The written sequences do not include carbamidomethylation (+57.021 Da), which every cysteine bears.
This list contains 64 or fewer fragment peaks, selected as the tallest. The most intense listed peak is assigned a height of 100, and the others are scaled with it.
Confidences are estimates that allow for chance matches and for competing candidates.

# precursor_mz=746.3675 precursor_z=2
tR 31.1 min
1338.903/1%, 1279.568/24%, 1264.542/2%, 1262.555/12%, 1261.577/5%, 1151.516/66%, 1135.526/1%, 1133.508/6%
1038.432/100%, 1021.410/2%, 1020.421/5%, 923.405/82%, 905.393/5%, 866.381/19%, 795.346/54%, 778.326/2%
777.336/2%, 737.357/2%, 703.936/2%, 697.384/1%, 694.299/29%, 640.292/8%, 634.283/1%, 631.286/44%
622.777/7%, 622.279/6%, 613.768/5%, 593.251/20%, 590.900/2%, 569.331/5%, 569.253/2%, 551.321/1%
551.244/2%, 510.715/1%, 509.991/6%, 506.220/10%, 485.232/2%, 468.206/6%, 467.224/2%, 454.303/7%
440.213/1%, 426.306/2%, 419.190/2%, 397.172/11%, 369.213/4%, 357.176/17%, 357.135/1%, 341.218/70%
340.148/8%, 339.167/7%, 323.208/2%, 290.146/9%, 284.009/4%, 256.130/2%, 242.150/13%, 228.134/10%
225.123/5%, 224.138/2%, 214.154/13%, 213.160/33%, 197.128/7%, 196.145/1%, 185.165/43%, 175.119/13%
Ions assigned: y1 +R = 175.12, y2 +D = 290.15, y3 +E = 419.19, y4 +S = 506.22, y5 +S = 593.25, y6 +T = 694.30, y7 +T = 795.35, y8 +A = 866.38, y9 +G = 923.41, y10 +D = 1038.43, y11 +L = 1151.52, y12 +Q = 1279.57, y12^2 = 640.29, b2 +LV = 213.16, b3 +Q = 341.22, b4 +L = 454.30, b5 +D = 569.33, b7 +GA = 697.38, y7-H2O = 777.34, y7-NH3 = 778.33, y9-H2O = 905.39, y10-H2O = 1020.42, y10-NH3 = 1021.41, y10-H2O^2 = 510.72, y11-H2O = 1133.51, y12-NH3 = 1262.56, y12-H2O^2 = 631.29, b3-H2O = 323.21, b5-H2O = 551.32, a2 = 185.17, a4 = 426.31, p-H2O^2 = 737.36, int(QL-CO) = 214.15, int(VQ) = 228.13, int(QL) = 242.15, int(QLD) = 357.18
Best candidate: LVQLDGATTSSEDR 99%
Modifications: none
Formula: C60H102N18O26
Theoretical neutral mass: 1490.7213 Da
Intensity explained: 87%
Bond coverage: 12 of 13
Protein match: Fidgetin-like protein 1 (FIGNL1, Q6PIW4)
Residues: 525-538
Organism: Homo sapiens
Measured neutral mass: 1490.720 Da
Residues whose order the peaks leave open: L1-V2

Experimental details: Sample: Homo sapiens. Spectra were acquired by HCD fragmentation.